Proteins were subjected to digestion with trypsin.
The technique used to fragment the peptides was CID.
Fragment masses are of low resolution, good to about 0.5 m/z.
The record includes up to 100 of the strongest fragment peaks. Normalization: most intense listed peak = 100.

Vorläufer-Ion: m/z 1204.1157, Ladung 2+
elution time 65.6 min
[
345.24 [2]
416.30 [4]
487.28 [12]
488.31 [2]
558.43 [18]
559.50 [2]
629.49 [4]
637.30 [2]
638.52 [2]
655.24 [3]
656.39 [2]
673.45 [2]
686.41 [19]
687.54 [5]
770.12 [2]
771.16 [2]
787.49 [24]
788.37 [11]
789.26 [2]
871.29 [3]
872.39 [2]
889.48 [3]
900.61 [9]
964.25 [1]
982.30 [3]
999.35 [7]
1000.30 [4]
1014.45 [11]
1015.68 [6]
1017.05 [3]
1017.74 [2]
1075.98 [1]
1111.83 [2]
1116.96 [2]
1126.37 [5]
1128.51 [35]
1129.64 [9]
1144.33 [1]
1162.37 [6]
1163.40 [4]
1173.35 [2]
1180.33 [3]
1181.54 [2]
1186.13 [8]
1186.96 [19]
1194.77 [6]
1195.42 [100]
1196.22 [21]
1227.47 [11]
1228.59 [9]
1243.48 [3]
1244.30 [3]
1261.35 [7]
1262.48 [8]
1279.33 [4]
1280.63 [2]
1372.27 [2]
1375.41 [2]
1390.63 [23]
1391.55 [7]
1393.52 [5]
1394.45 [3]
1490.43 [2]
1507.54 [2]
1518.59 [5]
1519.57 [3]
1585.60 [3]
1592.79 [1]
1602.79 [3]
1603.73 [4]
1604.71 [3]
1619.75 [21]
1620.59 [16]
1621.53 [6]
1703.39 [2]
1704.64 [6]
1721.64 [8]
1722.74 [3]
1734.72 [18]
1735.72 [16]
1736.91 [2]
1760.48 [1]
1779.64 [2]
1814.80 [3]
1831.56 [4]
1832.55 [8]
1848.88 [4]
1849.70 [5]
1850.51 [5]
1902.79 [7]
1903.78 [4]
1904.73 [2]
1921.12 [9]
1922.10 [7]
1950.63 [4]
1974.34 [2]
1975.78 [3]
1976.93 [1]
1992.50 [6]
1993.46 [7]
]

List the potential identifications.
VGTSNTIDTQYVNNLTGAAAAGLR
Certainty: 0.99

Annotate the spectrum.
416.30 y4, 487.28 y5, 488.31 y5 isotope, 558.43 y6, 559.50 y6 isotope, 655.24 b7-H2O, 686.41 y8, 687.54 y8 isotope, 771.16 b8-NH3, 787.49 y9, 871.29 b9-H2O, 889.48 b9, 900.61 y10, 999.35 b10-H2O, 1014.45 y11, 1128.51 y12, 1129.64 y12 isotope, 1162.37 b11-H2O, 1180.33 b11, 1195.42 p-H2O++, 1227.47 y13, 1228.59 y13 isotope, 1262.48 b12-NH3, 1279.33 b12, 1390.63 y14, 1391.55 y14 isotope, 1393.52 b13, 1394.45 b13 isotope, 1518.59 y15, 1519.57 y15 isotope, 1603.73 b15-NH3, 1604.71 b15-NH3 isotope, 1619.75 y16, 1704.64 b16-NH3, 1721.64 b16, 1722.74 b16 isotope, 1734.72 y17, 1735.72 y17 isotope, 1849.70 b18, 1850.51 b18 isotope, 1902.79 b19-H2O, 1921.12 b19, 1922.10 b19 isotope

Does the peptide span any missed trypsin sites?
No missed sites.

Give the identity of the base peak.
m/z 1195.42 corresponds to p-H2O++, i.e. the whole peptide after loss of water.

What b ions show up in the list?
b9, b11, b12, b13, b16, b18 and b19.